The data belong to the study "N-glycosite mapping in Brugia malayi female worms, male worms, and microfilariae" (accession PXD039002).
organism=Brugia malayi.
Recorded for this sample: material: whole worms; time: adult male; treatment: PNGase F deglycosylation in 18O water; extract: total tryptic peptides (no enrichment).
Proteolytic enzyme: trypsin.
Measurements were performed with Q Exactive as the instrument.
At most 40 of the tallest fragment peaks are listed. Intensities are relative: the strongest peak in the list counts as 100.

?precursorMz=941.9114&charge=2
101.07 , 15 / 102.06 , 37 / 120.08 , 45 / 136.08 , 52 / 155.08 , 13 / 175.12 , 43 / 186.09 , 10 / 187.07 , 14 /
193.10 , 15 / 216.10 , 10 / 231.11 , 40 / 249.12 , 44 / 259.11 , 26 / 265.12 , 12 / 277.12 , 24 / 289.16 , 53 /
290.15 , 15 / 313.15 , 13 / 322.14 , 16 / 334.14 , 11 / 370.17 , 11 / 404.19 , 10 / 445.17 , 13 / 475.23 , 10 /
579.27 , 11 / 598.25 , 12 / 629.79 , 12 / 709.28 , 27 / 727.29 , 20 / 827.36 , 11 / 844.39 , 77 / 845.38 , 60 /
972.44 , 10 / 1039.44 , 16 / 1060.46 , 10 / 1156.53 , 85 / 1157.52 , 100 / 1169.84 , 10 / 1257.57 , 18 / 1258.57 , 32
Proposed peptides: {"EFEGYTPSQPGSQADNR": 0.99}
Theoretical neutral mass: 1881.8129 Da; Mass error: -2.5 ppm; Explained intensity: 69%; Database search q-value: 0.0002; Organism: Brugia malayi; Order not shown by the fragments: E1-F2, E3-Y5, P7-S8, P10-Q13
Fragment ions: 101.07 imm. Q | 102.06 a1 | 120.08 imm. F | 136.08 imm. Y | 155.08 int PG | 175.12 y1 | 187.07 int EG | 216.10 int SQ | 249.12 a2 | 259.11 b2-H2O | 265.12 int YT | 277.12 b2 | 289.16 y2 | 313.15 int PSQ | 322.14 int GYT | 334.14 int FEG | 370.17 int SQPG | 404.19 y3 | 445.17 b4-H2O | 475.23 y4 | 709.28 b6-H2O | 727.29 b6 | 827.36 y8-NH3 | 844.39 y8 | 972.44 y9 | 1039.44 b9 | 1156.53 y11 | 1257.57 y12